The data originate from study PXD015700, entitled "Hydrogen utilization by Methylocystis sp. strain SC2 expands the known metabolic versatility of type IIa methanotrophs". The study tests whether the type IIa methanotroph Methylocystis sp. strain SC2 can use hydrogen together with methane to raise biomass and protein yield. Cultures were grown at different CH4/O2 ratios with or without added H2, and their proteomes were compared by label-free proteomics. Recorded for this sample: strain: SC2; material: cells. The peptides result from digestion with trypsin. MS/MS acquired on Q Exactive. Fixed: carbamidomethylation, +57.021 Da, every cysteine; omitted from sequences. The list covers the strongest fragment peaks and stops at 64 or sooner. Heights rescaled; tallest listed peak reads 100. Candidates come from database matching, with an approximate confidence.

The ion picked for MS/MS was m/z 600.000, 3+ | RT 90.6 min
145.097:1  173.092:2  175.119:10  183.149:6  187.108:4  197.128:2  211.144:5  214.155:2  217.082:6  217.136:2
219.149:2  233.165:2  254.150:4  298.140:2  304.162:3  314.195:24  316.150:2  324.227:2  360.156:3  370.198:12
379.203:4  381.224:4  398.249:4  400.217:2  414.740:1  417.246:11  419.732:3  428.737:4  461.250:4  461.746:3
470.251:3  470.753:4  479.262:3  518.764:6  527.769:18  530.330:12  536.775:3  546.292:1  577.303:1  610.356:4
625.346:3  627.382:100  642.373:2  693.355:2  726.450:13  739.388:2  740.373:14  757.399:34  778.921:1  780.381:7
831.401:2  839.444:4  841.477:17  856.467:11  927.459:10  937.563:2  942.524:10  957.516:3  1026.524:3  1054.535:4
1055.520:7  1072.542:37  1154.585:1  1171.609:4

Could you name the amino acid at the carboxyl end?
Arginine, symbol R.

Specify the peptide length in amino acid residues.
15 amino acid residues.

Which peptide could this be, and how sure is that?
QLRPFDVTDVPLLER [99%]

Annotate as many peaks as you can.
y5 (627.382) | b9 (1072.542) | b6 (757.399) | y5++ (314.195) | b9-H2O++ (527.769) | y7 (841.477) | b6-NH3 (740.373) | y6 (726.450) | y4 (530.330) | b6-H2O++ (370.198) | y3 (417.246) | b7 (856.467) | y8 (942.524) | y1 (175.119) | b9-NH3 (1055.520) | internal PL-CO (183.149) | internal TD (217.082) | internal PL (211.144) | b6++ (379.203) | b10 (1171.609) | b9-H2O (1054.535) | b7-NH3 (839.444) | b7++ (428.737) | y5-NH3 (610.356) | b8-NH3++ (470.753) | b3-NH3 (381.224) | b3 (398.249) | y2 (304.162) | b8-H2O++ (470.251) | b9++ (536.775) | b7-H2O++ (419.732) | b8 (957.516) | b5-NH3 (625.346) | internal PFD (360.156) | b8++ (479.262) | b6-H2O (739.388) | a2 (214.155) | internal DVT (316.150) | internal DVT-H2O (298.140) | b5 (642.373) | internal VP (197.128) | y3-NH3 (400.217) | internal PLL (324.227) | b10-H2O++ (577.303) | y13++ (778.921) | b10-NH3 (1154.585)

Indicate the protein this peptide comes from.
Protein-L-isoaspartate O-methyltransferase (F7D13_00010, A0ABX6ECV2, Methylocystis rosea), residues 26 to 40; number of other genes with the same peptide: 1.